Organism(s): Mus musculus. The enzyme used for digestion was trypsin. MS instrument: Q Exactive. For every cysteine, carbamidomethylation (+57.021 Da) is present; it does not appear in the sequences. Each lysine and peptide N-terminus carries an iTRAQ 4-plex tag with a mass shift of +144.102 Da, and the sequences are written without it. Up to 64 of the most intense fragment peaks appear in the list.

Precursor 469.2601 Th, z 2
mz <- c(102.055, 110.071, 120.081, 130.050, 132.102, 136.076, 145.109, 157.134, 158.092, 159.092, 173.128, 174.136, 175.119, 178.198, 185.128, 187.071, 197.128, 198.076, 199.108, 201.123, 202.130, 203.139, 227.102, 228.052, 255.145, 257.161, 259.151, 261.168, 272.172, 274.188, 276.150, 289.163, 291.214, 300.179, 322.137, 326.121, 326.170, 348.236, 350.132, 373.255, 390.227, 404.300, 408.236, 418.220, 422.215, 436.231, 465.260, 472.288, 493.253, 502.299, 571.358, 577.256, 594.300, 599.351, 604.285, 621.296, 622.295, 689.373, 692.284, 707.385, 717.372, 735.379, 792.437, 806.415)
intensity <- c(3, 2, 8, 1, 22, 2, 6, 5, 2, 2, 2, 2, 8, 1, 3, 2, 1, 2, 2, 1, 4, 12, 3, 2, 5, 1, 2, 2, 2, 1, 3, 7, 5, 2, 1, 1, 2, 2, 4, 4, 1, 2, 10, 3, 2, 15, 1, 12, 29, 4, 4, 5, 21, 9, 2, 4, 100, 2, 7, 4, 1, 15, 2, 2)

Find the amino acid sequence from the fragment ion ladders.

For precursor m/z 469.2601 and charge 2+: neutral mass 936.506 Da.

b-ion ladder, read starting at the N-terminus, from a single proton (1.007):
b1 202.130: +201.123 = G with the terminal +144.10
b2 289.163: +87.033 = S
b3 436.231: +147.068 = F
b4 493.253: +57.022 = G
b5 622.295: +129.042 = E
b6 735.379: +113.084 = L/I
b7 806.415: +71.036 = A
From the end of the b ladder to the whole peptide (MH+, less water): 113.09 = L/I

The matched peptide reads GSFGELAL and has a calculated mass of 936.504 Da. The ladders do not distinguish L from I.

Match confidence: 99%
Explained peaks:
mz,ion
102.055,imm(E)
120.081,imm(F)
132.102,y1
145.109,intact tag
174.136,a1
185.128,y2-H2O
187.071,GE internal
202.130,b1
203.139,y2
261.168,a2
289.163,b2
408.236,a3
418.220,b3-H2O
436.231,b3
465.260,a4
493.253,b4
594.300,a5
604.285,b5-H2O
622.295,b5
707.385,a6
717.372,b6-H2O
735.379,b6
806.415,b7